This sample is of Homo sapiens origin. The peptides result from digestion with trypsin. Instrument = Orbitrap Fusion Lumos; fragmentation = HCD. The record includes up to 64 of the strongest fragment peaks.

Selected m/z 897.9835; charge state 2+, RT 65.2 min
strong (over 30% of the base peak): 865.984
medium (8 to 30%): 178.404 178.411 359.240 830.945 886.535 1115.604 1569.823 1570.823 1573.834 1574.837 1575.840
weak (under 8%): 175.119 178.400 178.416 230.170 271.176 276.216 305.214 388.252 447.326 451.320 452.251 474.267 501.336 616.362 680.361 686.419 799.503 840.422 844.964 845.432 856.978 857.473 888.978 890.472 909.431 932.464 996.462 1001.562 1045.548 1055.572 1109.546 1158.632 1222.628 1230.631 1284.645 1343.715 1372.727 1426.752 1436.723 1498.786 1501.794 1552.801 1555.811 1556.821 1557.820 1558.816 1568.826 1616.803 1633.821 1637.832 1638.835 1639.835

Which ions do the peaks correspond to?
{"y1+": 175.119, "y2-NH3+": 271.176, "intact tag": 305.214, "y3+": 359.240, "b1+": 452.251, "y4+": 474.267, "b2-CH4SO+": 501.336, "b3-CH4SO+": 616.362, "b3+": 680.361, "y6+": 686.419, "y7+": 799.503, "b5-CH4SO+": 845.432, "p-CH4SO++": 865.984, "y8+": 886.535, "p-H2O++": 888.978, "b5+": 909.431, "b6-CH4SO+": 932.464, "b6+": 996.462, "y9+": 1001.562, "b7-CH4SO+": 1045.548, "b7+": 1109.546, "y10+": 1115.604, "b8-CH4SO+": 1158.632, "b8+": 1222.628, "y11+": 1230.631, "y12+": 1343.715, "b10-CH4SO+": 1372.727, "b10+": 1436.723}

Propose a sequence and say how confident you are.
[+304.2071]-M[+15.9949]LDNDSILVDAIR
Probability correct: 0.99
Lower-ranked matches: none

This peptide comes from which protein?
CCR4-NOT transcription complex subunit 3 (CNOT3, O75175), residues 189 to 201.

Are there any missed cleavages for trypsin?
None were missed.

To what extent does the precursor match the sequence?
Referenced to the computed m/z of 897.9832, the error is +0.4 ppm.